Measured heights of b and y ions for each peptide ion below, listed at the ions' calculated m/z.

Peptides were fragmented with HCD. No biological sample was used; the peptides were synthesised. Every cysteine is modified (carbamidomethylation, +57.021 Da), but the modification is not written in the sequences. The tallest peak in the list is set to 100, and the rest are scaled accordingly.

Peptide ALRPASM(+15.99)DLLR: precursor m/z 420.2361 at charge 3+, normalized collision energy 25
171.118/1 = b3++;175.119/12 = y1;185.128/9 = b2;201.147/1 = y3++;219.645/1 = b4++;
255.163/5 = b5++;258.661/1 = y4++;288.203/40 = y2;298.679/7 = b6++;332.178/10 = y5++;
341.230/20 = b3;372.197/6 = b7++;375.694/7 = y6++;401.287/36 = y3;429.711/7 = b8++;
438.282/2 = b4;459.739/12 = y8++;486.253/2 = b9++;509.319/38 = b5;516.314/100 = y4;
537.790/93 = y9++;542.795/1 = b10++;594.332/45 = y10++;596.352/35 = b6;663.349/12 = y5;
743.387/3 = b7;750.381/5 = y6;821.419/2 = y7;858.414/13 = b8;918.471/1 = y8;
971.498/1 = b9

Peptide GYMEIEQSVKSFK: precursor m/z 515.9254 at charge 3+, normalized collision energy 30
147.113/15 = y1;221.092/31 = b2;294.181/7 = y2;348.208/1 = y6++;352.133/5 = b3;
381.213/16 = y3;412.237/7 = y7++;476.759/17 = y8++;481.175/1 = b4;509.308/16 = y4;
533.301/57 = y9++;597.822/61 = y10++;608.377/9 = y5;663.342/100 = y11++;695.409/24 = y6;
744.874/3 = y12++;823.467/24 = y7;952.510/48 = y8;1065.594/21 = y9;1194.636/4 = y10

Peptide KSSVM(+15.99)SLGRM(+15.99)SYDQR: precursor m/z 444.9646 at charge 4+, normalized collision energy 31
175.119/9 = y1;216.134/7 = b2;275.139/9 = b5++;303.178/100 = y2;402.235/46 = b4;
418.204/13 = y3;514.733/44 = y8++;549.270/7 = b5;555.276/3 = b10++;571.275/10 = y9++;
581.268/5 = y4;614.791/34 = y10++;636.302/10 = b6;668.300/5 = y5

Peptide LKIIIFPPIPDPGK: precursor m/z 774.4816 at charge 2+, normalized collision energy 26
147.113/2 = y1;204.134/2 = y2;242.186/26 = b2;301.187/50 = y3;355.270/22 = b3;
410.732/1 = y8++;416.214/1 = y4;468.354/21 = b4;513.267/21 = y5;581.438/24 = b5;
717.940/4 = y13++;723.404/6 = y7;728.507/44 = b6;820.456/100 = y8;825.560/3 = b7;
922.612/1 = b8;967.525/54 = y9;1035.697/13 = b9;1080.609/34 = y10;1193.693/25 = y11;
1247.776/24 = b11;1306.777/22 = y12;1401.850/1 = b13

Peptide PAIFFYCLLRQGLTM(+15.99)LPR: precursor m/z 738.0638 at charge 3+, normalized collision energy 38
169.097/100 = b2;175.119/11 = y1;272.172/10 = y2;282.181/26 = b3;429.250/5 = b4;
737.405/4 = y12++;818.937/10 = y13++;892.471/16 = y14++;931.503/4 = y8;966.005/19 = y15++;
1022.547/10 = y16++;1058.066/10 = y17++